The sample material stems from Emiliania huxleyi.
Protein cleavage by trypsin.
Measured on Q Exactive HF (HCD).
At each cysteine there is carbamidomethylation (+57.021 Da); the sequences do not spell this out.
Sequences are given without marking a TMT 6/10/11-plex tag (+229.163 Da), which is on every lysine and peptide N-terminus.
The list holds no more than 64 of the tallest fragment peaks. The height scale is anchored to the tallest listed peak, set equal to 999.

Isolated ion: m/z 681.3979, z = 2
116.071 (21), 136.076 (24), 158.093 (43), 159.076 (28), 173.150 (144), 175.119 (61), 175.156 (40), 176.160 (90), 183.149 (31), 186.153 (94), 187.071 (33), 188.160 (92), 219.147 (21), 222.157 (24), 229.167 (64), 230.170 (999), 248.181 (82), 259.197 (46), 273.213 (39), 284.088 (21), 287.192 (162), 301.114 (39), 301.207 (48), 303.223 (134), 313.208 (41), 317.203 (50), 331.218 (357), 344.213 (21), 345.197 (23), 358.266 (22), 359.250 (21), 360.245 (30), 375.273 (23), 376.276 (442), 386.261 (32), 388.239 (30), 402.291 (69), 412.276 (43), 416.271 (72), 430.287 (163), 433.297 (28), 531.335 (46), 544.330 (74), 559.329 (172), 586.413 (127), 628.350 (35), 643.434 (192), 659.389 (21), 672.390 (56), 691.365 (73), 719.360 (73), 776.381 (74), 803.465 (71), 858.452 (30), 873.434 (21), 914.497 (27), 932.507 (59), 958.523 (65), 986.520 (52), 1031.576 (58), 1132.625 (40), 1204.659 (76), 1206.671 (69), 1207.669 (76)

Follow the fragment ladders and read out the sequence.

Charge 2+ and m/z 681.3979 put the neutral mass of the precursor at 1360.781 Da.

y series, reading in from the C-terminus, initial value water plus a proton (19.018):
y1 376.276: +357.258 = K(+229.16)
y3 586.413: +210.137 = possibly L/I + P (order not shown)
y4 643.434: +57.021 = G
y5 803.465: +160.031 = C(+57.02)
y6 932.507: +129.042 = E
y7 1031.576: +99.069 = V
Interval from the last y ion to the full peptide (MH+): 330.21 = T with the terminal +229.16

b ladder, read from the N-terminal end, beginning with a proton (1.007):
b1 331.218: +330.211 = T with the terminal +229.16
b2 430.287: +99.069 = V
b3 559.329: +129.042 = E
b4 719.360: +160.031 = C(+57.02)
b5 776.381: +57.021 = G
b6 873.434: +97.053 = P
b7 986.520: +113.086 = L/I
MH+ minus water minus the last b ion: 357.26 = K(+229.16)

The assignment is TVECGPIK, and calculation gives its mass as 1360.779 Da. Note that the steps do not separate L from I.

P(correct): 99%
Matched peaks: 230.170 cleaved tag | 376.276 y1 | 331.218 b1 | 643.434 y4 | 559.329 b3 | 430.287 b2 | 303.223 a1 | 586.413 y3 | 776.381 b5 | 691.365 a4 | 719.360 b4 | 803.465 y5 | 402.291 a2 | 958.523 a7 | 932.507 y6 | 1031.576 y7 | 672.390 parent-H2O(2+) | 986.520 b7 | 531.335 a3 | 412.276 b2-H2O | 914.497 y6-H2O | 358.266 y1-H2O | 359.250 y1-NH3 | 873.434 b6